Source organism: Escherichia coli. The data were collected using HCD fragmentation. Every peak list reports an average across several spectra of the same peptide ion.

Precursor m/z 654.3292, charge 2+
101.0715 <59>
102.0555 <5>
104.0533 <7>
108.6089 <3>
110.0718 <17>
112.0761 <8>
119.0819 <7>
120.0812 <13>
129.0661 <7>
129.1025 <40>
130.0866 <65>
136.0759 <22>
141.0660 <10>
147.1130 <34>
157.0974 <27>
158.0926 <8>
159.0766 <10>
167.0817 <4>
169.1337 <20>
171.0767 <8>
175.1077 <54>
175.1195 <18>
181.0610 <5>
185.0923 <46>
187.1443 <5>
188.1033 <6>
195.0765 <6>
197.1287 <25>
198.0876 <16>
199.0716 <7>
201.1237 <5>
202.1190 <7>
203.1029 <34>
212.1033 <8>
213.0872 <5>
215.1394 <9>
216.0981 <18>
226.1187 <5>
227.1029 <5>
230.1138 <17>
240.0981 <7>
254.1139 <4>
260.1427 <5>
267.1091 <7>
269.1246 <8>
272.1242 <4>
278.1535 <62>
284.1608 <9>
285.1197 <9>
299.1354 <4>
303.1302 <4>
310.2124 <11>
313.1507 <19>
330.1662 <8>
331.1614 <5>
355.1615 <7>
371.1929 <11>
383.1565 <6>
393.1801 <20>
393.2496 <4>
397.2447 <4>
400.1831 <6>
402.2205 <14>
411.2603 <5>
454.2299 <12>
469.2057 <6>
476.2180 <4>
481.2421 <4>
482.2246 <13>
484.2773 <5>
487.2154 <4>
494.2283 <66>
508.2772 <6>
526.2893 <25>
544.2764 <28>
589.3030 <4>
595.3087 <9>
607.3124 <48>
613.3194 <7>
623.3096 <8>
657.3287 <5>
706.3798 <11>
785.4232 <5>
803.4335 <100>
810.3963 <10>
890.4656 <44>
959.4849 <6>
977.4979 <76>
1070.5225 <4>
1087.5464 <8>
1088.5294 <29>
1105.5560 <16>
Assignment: TTQSSPVITDMK (confidence 99%)
Modified residues: none
Calculated mass: 1306.6439 Da
Marked peaks:
101.0715	imm(Q)
104.0533	imm(M)
129.1025	y1-H2O
130.0866	y1-NH3
147.1130	y1
169.1337	int PV-CO
175.1077	a2
185.0923	b2-H2O
187.1443	int IT-CO
188.1033	int QS-CO
197.1287	int PV
198.0876	int QS-H2O
202.1190	int TQ-CO
203.1029	b2
212.1033	int TQ-H2O
215.1394	int IT
216.0981	int QS
230.1138	int TQ
254.1139	int SSP-H2O
260.1427	y2-H2O
272.1242	int SSP
278.1535	y2
284.1608	int SPV
285.1197	int QSS-H2O
303.1302	int QSS
310.2124	int PVI
313.1507	b3-H2O
330.1662	int ITD
331.1614	b3
371.1929	int SSPV
393.1801	y3
397.2447	int SPVI
400.1831	b4-H2O
402.2205	y7 2+
411.2603	int PVIT
476.2180	y4-H2O
487.2154	b5-H2O
494.2283	y4
526.2893	int PVITD
544.2764	y10-H2O 2+
589.3030	y5-H2O
607.3124	y5
657.3287	int PVITDM
706.3798	y6
785.4232	y7-H2O
803.4335	y7
890.4656	y8
959.4849	y9-H2O
977.4979	y9
1087.5464	y10-H2O
1088.5294	y10-NH3
1105.5560	y10